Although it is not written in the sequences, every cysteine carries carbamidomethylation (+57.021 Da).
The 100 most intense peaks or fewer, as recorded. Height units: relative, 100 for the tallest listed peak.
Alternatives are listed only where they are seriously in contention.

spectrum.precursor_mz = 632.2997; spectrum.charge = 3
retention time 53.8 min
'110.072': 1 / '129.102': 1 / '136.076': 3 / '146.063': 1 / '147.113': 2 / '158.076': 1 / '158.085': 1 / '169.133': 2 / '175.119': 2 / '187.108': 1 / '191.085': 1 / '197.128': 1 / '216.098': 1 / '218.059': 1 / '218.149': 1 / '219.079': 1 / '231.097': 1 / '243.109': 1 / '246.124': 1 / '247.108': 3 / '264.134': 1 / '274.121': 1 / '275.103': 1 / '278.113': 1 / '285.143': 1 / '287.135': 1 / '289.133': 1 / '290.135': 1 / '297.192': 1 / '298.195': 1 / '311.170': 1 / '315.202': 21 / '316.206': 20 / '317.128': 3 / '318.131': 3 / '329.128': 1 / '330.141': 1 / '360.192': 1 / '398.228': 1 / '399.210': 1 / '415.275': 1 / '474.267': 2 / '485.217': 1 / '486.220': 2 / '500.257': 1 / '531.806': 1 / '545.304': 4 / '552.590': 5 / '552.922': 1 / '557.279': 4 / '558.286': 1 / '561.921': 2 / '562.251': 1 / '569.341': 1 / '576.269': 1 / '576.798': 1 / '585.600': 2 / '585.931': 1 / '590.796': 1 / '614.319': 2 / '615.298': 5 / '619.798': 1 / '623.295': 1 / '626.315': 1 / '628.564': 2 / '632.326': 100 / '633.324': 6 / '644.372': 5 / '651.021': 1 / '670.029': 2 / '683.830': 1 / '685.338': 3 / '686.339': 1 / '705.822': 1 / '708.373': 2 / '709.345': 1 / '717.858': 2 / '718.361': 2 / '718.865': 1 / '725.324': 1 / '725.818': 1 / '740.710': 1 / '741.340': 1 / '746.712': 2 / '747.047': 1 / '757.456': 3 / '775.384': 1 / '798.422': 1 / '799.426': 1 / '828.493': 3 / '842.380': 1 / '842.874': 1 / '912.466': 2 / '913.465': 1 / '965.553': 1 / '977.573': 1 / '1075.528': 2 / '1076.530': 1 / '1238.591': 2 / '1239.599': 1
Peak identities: 175.119: y1, 399.210: y3, 500.257: y4, 557.279: y5, 685.338: y6, 798.422: y7, 912.466: y8, 1075.528: y9, 1238.591: y10, 619.798: y10++, 717.858: y12++, 219.079: b2, 709.345: y12-NH3++, 329.128: b3-H2O, 191.085: a2, 110.072: immonium H, 136.076: immonium Y, 558.286: y5 M+1, 686.339: y6 M+1, 718.361: y12++ M+1, 718.865: y12++ M+2, 799.426: y7 M+1, 913.465: y8 M+1, 1076.530: y9 M+1, 1239.599: y10 M+1
Proposed sequence: MSQNPVYYNLQGTSHR
Estimated confidence: secure
Modifications: none
Theoretical neutral mass: 1893.8792 Da
Share of listed intensity explained: 12%
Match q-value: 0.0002
Protein: RNA helicase (A0A0F7SVN7)
Location: 1808-1823
Measured neutral mass: 1893.877 Da
Residues the ladder does not order: M1-S2, Q3-N4, P5-V6, S14-H15

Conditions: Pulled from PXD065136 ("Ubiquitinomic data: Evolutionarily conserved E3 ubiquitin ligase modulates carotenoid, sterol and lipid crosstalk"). The sample under study is from Phaffia rhodozyma. Sample conditions: strain: CBS 6938; genotype: wild type; material: cells; time: 12 h culture; extract: K-ε-GG ubiquitin remnant peptide enrichment. The digesting enzyme was trypsin. The measurements used Q Exactive HF-X as the mass spectrometer and HCD for fragmentation.